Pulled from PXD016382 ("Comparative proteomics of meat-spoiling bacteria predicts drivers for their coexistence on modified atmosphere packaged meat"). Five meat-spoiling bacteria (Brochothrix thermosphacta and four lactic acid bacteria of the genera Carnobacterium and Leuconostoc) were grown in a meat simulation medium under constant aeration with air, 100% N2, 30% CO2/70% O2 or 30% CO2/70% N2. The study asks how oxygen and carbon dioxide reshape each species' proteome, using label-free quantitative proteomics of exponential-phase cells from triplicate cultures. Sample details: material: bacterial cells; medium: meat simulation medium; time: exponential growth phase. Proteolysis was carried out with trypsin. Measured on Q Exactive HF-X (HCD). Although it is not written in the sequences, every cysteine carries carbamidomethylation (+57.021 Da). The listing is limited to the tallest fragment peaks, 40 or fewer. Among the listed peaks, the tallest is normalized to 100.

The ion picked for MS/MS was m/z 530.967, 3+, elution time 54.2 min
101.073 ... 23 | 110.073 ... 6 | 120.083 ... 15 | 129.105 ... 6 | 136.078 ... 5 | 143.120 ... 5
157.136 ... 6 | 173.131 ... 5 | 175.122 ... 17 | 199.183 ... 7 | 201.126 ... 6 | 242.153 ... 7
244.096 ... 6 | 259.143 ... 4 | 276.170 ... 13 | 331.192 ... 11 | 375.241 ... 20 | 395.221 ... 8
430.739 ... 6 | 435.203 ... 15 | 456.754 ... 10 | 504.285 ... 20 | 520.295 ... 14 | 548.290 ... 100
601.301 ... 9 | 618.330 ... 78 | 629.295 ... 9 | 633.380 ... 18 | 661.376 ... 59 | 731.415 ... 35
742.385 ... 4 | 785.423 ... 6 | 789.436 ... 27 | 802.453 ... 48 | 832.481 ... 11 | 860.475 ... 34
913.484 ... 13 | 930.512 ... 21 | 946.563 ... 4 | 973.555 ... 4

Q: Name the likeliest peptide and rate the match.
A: RDYLIQALNEVTR, probability 0.99

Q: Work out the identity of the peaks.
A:
mz,ion
548.290,b4
618.330,y5
661.376,b5
802.453,y7
731.415,y6
860.475,b7
789.436,b6
101.073,imm(Q)
930.512,y8
504.285,y4
375.241,y3
633.380,a5
175.122,y1
435.203,b3
520.295,a4
276.170,y2
913.484,y8-NH3
331.192,b5^2
832.481,a7
456.754,y8-H2O^2
601.301,y5-NH3
395.221,b6^2
242.153,int IQ
201.126,int VT
430.739,b7^2
244.096,int NE
785.423,y7-NH3
173.131,int VT-CO
136.078,imm(Y)
259.143,y2-NH3
973.555,b8

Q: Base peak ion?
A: m/z 548.290 is assigned as b4, that is, the first 4 residues (RDYL), charge 1+.

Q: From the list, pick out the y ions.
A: y1, y2, y3, y4, y5, y6, y7 and y8.